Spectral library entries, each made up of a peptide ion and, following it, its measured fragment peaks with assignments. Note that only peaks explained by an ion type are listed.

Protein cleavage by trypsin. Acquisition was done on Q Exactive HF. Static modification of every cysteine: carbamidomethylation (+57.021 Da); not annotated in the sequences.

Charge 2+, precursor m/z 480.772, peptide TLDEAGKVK
<peaks>
72.082[3] [immonium V]
74.061[4] [a1]
84.081[9] [immonium K-NH3]
86.097[22] [immonium L/I]
129.103[18] [y1-H2O]
147.113[4] [y1]
186.124[5] [internal GK]
187.144[100] [a2]
215.136[23] [b2]
330.166[4] [b3]
430.248[4] [y8++]
431.295[4] [y4]
502.334[13] [y5]
631.376[10] [y6]
746.404[49] [y7]
</peaks>
Probability correct: 99%

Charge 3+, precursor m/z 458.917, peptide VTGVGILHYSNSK
<peaks>
110.072[26] [immonium H]
129.102[100] [y1-H2O]
130.086[18] [y1-NH3]
136.076[12] [immonium Y]
147.113[28] [y1]
173.129[74] [a2]
201.123[44] [b2]
240.133[7] [b3-H2O]
258.146[34] [b3]
327.202[12] [internal GVGI]
368.173[22] [y6++]
373.201[41] [y10+++]
424.717[17] [y7++]
435.219[20] [y4]
509.769[40] [y9++]
587.814[49] [y11++]
598.279[39] [y5]
638.338[23] [y12++]
735.344[60] [y6]
848.426[50] [y7]
1018.531[26] [y9]
</peaks>
Probability correct: 99%

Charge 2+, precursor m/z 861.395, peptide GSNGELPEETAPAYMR
<peaks>
136.076[3] [immonium Y]
175.119[2] [y1]
259.100[2] [b3]
301.111[3] [internal NGE]
427.158[4] [b5-H2O]
428.140[4] [b5-NH3]
445.168[4] [b5]
540.240[7] [b6-H2O]
541.228[4] [b6-NH3]
558.245[4] [b6]
582.772[7] [y10++]
637.309[9] [y5]
809.392[3] [y7]
938.440[8] [y8]
1067.477[3] [y9]
1164.536[100] [y10]
1277.611[7] [y11]
</peaks>
Probability correct: 99%

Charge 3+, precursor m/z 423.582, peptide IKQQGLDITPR
<peaks>
101.071[13] [immonium Q]
143.118[10] [internal GL-CO]
171.112[6] [internal GL]
175.119[26] [y1]
201.123[19] [internal LD-CO]
229.119[7] [internal LD]
242.186[6] [b2]
255.145[19] [y2-NH3]
257.125[6] [internal QQ]
257.158[2] [internal KQ]
269.653[3] [b5-NH3++]
272.172[46] [y2]
286.139[2] [internal GLD]
314.146[3] [internal QQG]
370.245[7] [b3]
373.220[63] [y3]
392.221[3] [b7++]
414.198[2] [internal QGLD]
468.292[5] [y4-H2O]
486.304[58] [y4]
505.271[10] [y9-H2O++]
527.331[5] [a5]
538.299[10] [b5-NH3]
555.323[11] [b5]
569.324[3] [y10-H2O++]
569.817[5] [y10-NH3++]
578.326[19] [y10++]
583.319[6] [y5-H2O]
601.330[100] [y5]
714.415[6] [y6]
771.436[8] [y7]
783.440[12] [b7]
882.468[2] [y8-NH3]
899.494[11] [y8]
</peaks>
Probability correct: 99%